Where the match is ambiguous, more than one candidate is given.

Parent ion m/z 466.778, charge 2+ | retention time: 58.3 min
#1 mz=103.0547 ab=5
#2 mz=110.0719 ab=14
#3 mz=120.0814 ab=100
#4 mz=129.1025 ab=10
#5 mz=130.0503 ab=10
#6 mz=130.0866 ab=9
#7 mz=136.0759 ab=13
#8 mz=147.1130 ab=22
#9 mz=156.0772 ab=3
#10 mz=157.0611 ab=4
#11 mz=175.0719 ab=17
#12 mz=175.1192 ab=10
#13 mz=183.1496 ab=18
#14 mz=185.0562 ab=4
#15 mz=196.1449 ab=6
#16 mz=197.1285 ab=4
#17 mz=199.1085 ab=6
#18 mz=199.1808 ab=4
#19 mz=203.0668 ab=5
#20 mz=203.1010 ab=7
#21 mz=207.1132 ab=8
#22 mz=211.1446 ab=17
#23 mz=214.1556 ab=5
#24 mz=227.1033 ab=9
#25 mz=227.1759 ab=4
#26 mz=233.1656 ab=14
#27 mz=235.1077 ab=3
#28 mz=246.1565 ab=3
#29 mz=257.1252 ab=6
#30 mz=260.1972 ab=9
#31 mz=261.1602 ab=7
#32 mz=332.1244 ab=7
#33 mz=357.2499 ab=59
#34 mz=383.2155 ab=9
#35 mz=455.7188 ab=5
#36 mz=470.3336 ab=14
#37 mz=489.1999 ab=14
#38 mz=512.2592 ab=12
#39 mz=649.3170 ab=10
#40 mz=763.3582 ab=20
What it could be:
1) DSFIIPLK (0.99)
Modifications: none
Chemical formula: C45H73N9O12
Calculated monoisotopic mass: 931.5379 Da
Bonds covered: 5 of 7
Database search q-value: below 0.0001
Protein: ATP-grasp domain-containing protein (HMPREF9195_02107, A0AA87TFT6)
Neutral mass: 931.541 Da
Order taken from the database: D1-S2, F3-I4
Fragment assignments:
  147.1130 y1
  260.1972 y2
  357.2499 y3
  470.3336 y4
  203.0668 b2
  129.1025 y1-H2O
  130.0866 y1-NH3
  185.0562 b2-H2O
  332.1244 b3-H2O
  175.0719 a2
  183.1496 internal-IP-CO
  199.1808 internal-II-CO
  207.1132 internal-SF-CO
  211.1446 internal-IP
  227.1759 internal-II
  233.1656 internal-FI-CO
  235.1077 internal-SF
  261.1602 internal-FI
  120.0814 immonium F

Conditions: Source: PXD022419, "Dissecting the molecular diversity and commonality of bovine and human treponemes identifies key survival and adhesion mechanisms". Recorded for this sample: material: cell pellet. Protease: trypsin. The data come from Q Exactive.